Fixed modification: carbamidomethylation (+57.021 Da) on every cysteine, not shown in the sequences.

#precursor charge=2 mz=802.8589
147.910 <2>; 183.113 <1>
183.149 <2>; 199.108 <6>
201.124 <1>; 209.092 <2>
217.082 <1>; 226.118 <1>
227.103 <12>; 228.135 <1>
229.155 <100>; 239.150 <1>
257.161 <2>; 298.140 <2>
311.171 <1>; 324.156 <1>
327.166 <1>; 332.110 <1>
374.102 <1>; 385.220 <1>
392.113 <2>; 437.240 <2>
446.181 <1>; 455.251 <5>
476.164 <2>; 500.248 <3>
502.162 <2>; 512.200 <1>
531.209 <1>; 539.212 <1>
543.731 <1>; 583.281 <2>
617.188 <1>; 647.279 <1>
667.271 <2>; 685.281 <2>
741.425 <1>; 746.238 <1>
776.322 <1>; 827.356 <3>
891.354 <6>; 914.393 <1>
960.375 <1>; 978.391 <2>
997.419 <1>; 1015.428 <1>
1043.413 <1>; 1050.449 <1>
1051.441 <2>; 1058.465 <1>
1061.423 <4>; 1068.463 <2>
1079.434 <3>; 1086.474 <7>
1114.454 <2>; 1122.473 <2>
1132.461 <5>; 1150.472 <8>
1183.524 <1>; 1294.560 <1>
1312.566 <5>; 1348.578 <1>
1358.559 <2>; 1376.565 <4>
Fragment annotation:
- 229.155: y2
- 455.251: y4
- 257.161: b2
- 385.220: b3
- 500.248: b4
- 647.279: b5
- 776.322: b6
- 891.354: b7
- 446.181: b7^2
- 978.391: b8
- 1079.434: b9
- 1150.472: b10
- 1376.565: b12
- 437.240: y4-H2O
- 239.150: b2-H2O
- 583.281: b5-CH4SO
- 827.356: b7-CH4SO
- 914.393: b8-CH4SO
- 960.375: b8-H2O
- 1015.428: b9-CH4SO
- 1061.423: b9-H2O
- 1086.474: b10-CH4SO
- 1132.461: b10-H2O
- 1183.524: b11-CH4SO
- 1312.566: b12-CH4SO
- 1358.559: b12-H2O
- 1051.441: a9
- 1122.473: a10
- 1348.578: a12
- 199.108: internal PE-CO
- 209.092: internal PE-H2O
- 227.103: internal PE
- 298.140: internal APE
- 324.156: internal PEP
- 332.110: internal EDS
- 374.102: internal DM[+15.9949]E-H2O
- 392.113: internal DM[+15.9949]E
Call: KQQDM[+15.9949]EDSTAPEPL, very strong, 99%
Precursor error: -0.2 ppm | Share of listed intensity explained: 85% | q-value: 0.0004 | Organism: Caenorhabditis elegans | Termini: one end was not made by the enzyme

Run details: Species sampled: Caenorhabditis elegans. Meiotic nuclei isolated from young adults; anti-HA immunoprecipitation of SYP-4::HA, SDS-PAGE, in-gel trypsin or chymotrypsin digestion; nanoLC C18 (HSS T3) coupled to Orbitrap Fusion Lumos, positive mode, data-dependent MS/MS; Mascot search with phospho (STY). Recorded for this sample: strain: syp-4::ha(ie29); gfp::cosa-1(meIs8); genotype: HA-tagged SYP-4, GFP-tagged COSA-1; material: meiotic nuclei from germline; time: young adult (48 hours after L1); medium: peptone-enriched nematode growth medium with E. coli OP50; treatment: bait: anti-HA antibody (SYP-4::HA); extract: anti-HA immunoprecipitation, in-gel digestion. The digest was prepared with chymotrypsin.